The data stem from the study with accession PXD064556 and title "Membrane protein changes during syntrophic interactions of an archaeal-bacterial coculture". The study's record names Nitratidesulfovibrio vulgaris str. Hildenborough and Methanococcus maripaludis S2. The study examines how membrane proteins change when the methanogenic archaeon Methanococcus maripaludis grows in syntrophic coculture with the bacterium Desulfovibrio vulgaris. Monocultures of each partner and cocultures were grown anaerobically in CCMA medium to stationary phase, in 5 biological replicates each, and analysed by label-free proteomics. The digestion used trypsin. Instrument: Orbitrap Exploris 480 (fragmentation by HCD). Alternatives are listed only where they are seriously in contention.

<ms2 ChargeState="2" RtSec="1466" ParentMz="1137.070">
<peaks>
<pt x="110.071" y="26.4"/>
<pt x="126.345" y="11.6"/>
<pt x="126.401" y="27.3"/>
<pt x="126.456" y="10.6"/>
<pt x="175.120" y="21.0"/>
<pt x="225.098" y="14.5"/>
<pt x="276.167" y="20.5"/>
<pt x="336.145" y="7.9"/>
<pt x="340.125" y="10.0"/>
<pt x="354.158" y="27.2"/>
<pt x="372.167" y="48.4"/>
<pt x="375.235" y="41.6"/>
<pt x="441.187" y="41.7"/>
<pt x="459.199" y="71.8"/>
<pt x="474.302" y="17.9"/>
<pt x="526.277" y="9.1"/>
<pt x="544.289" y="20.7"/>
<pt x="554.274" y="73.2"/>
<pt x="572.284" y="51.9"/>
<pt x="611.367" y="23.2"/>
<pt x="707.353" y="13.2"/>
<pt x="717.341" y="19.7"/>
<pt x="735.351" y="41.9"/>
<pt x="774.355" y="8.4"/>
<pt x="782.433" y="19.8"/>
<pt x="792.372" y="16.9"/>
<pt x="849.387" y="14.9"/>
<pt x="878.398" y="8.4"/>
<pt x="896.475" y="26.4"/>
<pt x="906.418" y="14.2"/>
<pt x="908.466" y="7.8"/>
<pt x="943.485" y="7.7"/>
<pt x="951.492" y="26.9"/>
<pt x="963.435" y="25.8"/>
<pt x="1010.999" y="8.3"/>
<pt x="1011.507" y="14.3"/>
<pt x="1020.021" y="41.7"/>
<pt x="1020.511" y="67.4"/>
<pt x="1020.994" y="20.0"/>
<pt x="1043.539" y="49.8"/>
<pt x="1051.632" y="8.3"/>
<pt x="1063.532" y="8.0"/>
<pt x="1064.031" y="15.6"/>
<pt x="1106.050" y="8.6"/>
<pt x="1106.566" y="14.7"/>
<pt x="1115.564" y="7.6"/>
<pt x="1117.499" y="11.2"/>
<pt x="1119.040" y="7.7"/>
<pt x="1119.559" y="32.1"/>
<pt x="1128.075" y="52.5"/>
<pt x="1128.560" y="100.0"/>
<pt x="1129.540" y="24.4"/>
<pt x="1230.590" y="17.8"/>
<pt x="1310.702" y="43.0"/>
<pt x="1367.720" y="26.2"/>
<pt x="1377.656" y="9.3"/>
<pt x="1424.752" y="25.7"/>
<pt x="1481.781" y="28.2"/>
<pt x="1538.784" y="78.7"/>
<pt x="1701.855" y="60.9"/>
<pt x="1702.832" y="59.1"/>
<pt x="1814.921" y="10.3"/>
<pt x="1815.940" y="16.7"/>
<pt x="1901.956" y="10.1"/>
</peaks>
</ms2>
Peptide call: FSHSIYGGGGPGIFNGNHVVTR
Est. probability: 0.99
Matched intensity: 79%; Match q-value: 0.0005; Protein match: Methyl-coenzyme M reductase subunit beta (mcrB, Q6LWZ9); Species: Methanococcus maripaludis; Measured neutral mass: 2272.125 Da
Identified fragments: y1 at 175.120 | y2 at 276.167 | y3 at 375.235 | y4 at 474.302 | y5 at 611.367 | y7 at 782.433 | y8 at 896.475 | y9 at 1043.539 | y12 at 1310.702 | y13 at 1367.720 | y14 at 1424.752 | y15 at 1481.781 | y16 at 1538.784 | y17 at 1701.855 | y18 at 1814.921 | y19 at 1901.956 | y19²⁺ at 951.492 | y20²⁺ at 1020.021 | y21²⁺ at 1063.532 | b3 at 372.167 | b4 at 459.199 | b5 at 572.284 | b6 at 735.351 | b7 at 792.372 | b8 at 849.387 | b9 at 906.418 | b10 at 963.435 | b12 at 1117.499 | b13 at 1230.590 | b14 at 1377.656 | y20-H2O²⁺ at 1010.999 | y20-NH3²⁺ at 1011.507 | b3-H2O at 354.158 | b4-H2O at 441.187 | b5-H2O at 554.274 | b6-H2O at 717.341 | b7-H2O at 774.355 | a5 at 544.289 | a6 at 707.353 | prec-H2O²⁺ at 1128.075 | prec-NH3²⁺ at 1128.560 | internal SH at 225.098 | imm. H at 110.071 | y21²⁺+i at 1064.031 | y18+i at 1815.940